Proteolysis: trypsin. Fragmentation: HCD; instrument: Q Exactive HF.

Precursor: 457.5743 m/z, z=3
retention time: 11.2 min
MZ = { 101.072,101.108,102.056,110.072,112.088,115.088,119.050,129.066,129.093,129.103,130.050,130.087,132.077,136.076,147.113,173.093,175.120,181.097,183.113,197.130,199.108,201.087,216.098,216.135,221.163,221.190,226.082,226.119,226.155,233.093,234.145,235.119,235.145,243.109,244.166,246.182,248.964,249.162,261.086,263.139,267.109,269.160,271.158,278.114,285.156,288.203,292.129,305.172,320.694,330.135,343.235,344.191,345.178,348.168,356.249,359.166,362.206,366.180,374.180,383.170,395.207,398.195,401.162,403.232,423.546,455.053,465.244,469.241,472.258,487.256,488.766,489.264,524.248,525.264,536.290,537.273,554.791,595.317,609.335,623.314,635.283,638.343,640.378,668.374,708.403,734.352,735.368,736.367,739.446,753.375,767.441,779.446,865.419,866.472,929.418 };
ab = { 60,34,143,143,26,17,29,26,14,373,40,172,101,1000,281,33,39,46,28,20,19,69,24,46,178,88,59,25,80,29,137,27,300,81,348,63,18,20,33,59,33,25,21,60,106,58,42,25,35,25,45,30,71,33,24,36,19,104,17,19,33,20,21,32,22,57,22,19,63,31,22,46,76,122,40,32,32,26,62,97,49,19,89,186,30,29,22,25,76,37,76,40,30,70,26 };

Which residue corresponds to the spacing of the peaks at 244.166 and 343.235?
The spacing of 99.069 matches valine (V), whose residue mass is 99.068.

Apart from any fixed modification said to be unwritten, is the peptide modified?
None to report.

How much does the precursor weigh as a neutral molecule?
First m/z − 1.00728, then × 3: 1369.701 Da.

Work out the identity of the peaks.
147.113 -> y1 | 244.166 -> y2 | 343.235 -> y3 | 609.335 -> y5 | 305.172 -> y5++ | 708.403 -> y6 | 779.446 -> y7 | 866.472 -> y8 | 554.791 -> y10++ | 263.139 -> b2 | 129.103 -> y1-H2O | 130.087 -> y1-NH3 | 226.155 -> y2-H2O | 488.766 -> y9-H2O++ | 359.166 -> b3-H2O | 235.145 -> a2 | 348.168 -> int(VHE-H2O) | 366.180 -> int(VHE) | 395.207 -> int(SAVH) | 465.244 -> int(VHEV) | 101.072 -> Imm-Q | 101.108 -> Imm-K | 102.056 -> Imm-E | 110.072 -> Imm-H | 136.076 -> Imm-Y

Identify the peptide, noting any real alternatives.
VYNQSAVHEVPK
How sure: 0.99